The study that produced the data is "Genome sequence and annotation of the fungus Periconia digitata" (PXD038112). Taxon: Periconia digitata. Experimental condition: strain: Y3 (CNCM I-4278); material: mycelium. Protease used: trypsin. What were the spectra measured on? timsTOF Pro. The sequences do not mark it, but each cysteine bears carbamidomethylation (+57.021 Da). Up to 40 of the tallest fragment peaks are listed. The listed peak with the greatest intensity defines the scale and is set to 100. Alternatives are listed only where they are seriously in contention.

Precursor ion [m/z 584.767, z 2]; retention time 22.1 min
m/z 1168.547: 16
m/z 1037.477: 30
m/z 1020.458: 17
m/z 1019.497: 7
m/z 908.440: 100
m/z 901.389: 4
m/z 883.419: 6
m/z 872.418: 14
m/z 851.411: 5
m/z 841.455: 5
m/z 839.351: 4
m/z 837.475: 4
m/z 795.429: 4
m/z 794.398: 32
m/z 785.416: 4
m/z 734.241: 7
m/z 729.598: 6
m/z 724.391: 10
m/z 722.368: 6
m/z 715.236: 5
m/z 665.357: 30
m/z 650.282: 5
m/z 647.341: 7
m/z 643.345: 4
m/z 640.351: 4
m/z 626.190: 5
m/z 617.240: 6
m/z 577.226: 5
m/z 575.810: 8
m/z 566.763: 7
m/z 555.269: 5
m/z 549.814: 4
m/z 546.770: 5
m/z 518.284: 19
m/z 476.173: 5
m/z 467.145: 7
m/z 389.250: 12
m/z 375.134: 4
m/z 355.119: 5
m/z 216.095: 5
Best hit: MENEFETLR (high, 99%)
Mods: none; Formula: C49H77N13O18S; Calculated monoisotopic mass: 1167.5230 Da; Source protein: Uncharacterized protein (PDIGIT_LOCUS9259, A0A9W4UK55); Residues: 621-629; Taxon: Periconia digitata; Measured neutral mass: 1167.519 Da; Order not fixed by the main ion series: T7-R9
Peaks accounted for: 908.44 -> y7, 794.40 -> y6, 1037.48 -> y8, 665.36 -> y5, 518.28 -> y4, 1020.46 -> y8-NH3, 389.25 -> y3, 647.34 -> y5-H2O, 1019.50 -> y8-H2O, 375.13 -> b3